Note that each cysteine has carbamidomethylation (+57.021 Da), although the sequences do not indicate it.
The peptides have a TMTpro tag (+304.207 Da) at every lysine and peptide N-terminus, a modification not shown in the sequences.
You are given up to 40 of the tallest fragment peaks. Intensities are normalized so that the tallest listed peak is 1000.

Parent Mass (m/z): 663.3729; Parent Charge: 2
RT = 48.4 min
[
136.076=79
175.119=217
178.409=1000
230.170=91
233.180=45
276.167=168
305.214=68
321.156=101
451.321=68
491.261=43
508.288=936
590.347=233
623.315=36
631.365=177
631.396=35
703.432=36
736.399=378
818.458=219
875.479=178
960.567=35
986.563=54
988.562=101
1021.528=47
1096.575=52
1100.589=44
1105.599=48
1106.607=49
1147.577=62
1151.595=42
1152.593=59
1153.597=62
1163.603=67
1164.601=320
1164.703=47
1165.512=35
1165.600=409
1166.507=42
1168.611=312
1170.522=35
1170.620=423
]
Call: GLDIDGIYR
Probability: 85%
Not ruled out: GLDIDGLYR 10%
Leucine and isoleucine cannot be told apart here.
Mods: only the fixed ones
Formula: C53[13C]7H97N13[15N]2O18
Calculated monoisotopic mass: 1324.7312 Da
Precursor mass error: +0.1 ppm
Intensity explained: 41%
Observed mass: 1324.731 Da
Marked peaks for the leading candidate: 175.119 is y1; 508.288 is y4; 623.315 is y5; 736.399 is y6; 590.347 is b3; 703.432 is b4; 818.458 is b5; 875.479 is b6; 988.562 is b7; 321.156 is y2-NH3; 491.261 is y4-NH3; 960.567 is a7; 136.076 is imm. Y; 305.214 is whole tag

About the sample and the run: Source organism: Homo sapiens. Experimental condition: strain: HCT116; material: cell lysate; extract: soluble fraction after 48-58 °C heat gradient; multiplexed treatments: water control, O-acetyl-ADP-ribose, ADP-ribose, nicotinamide, NAD, AMP (1 mM each). The proteins had been digested by trypsin. MS/MS on Orbitrap Fusion Lumos, fragmentation by HCD.